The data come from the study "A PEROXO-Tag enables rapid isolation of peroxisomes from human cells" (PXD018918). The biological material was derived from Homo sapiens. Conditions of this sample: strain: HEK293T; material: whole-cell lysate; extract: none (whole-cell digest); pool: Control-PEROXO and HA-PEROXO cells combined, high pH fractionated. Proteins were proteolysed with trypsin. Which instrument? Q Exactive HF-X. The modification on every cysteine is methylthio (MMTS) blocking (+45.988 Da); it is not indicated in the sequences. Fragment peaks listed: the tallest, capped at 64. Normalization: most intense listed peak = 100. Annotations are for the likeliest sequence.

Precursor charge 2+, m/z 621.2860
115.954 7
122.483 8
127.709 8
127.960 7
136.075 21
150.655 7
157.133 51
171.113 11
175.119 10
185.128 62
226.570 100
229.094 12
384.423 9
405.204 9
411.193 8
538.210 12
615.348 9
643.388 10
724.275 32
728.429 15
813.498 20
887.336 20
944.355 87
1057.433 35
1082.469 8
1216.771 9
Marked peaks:
y8+ 944.355
b2+ 185.128
a2+ 157.133
y9+ 1057.433
y6+ 724.275
Imm-Y 136.075
y7+ 887.336
y4+ 538.210
internal LG 171.113
Putative IDs:
1) ALLGYADNQCK - confident, 99%
Monoisotopic mass: 1240.5580 Da
Bonds covered: 5 of 10